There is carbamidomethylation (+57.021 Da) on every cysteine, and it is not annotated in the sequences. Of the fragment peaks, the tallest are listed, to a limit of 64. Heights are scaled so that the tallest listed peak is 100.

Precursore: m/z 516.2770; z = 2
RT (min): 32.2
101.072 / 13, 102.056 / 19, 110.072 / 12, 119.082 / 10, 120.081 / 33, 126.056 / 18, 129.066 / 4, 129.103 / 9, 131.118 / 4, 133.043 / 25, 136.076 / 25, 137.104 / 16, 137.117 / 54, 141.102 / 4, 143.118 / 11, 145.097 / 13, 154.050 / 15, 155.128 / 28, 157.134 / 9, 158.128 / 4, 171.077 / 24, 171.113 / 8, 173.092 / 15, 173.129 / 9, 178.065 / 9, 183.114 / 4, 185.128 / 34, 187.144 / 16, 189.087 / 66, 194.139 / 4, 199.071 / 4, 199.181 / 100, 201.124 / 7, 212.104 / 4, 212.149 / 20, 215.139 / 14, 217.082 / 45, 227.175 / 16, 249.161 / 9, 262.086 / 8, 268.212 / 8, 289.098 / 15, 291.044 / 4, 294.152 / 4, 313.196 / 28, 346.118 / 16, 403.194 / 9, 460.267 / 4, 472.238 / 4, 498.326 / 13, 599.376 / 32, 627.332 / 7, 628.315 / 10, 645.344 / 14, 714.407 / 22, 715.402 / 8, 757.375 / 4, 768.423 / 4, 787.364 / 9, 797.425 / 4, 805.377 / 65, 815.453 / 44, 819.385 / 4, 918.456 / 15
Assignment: IICQGFTGK[Label:13C(6)15N(2)], near certain, 99%
Modified residues: a heavy SILAC label on K9 | Calculated monoisotopic mass: 1030.5361 Da | Error: +3.2 ppm | Matched intensity: 43% | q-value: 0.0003 | Source protein: Succinate--CoA ligase [ADP/GDP-forming] subunit alpha, mitochondrial (SUCLG1, P53597) | Location: 58-66 | Residues the ladder does not order: Q4-G5
Ion assignments:
m/z 155.128: y1
m/z 212.149: y2
m/z 313.196: y3
m/z 460.267: y4
m/z 645.344: y6
m/z 805.377: y7
m/z 403.194: y7^2
m/z 918.456: y8
m/z 227.175: b2
m/z 137.117: y1-H2O
m/z 194.139: y2-H2O
m/z 627.332: y6-H2O
m/z 628.315: y6-NH3
m/z 787.364: y7-H2O
m/z 199.181: a2
m/z 346.118: internal CQG
m/z 101.072: imm. Q
m/z 120.081: imm. F
m/z 133.043: imm. C(cam)

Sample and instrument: Sample conditions: organism: Homo sapiens; hepatitis C virus; strain: Huh7.5; material: cell lysate streptavidin pull-down; extract: biotinylated proteins, streptavidin enrichment, in-gel trypsin digest. The enzyme used for digestion was trypsin. Mass spectrometer Q Exactive, fragmentation HCD.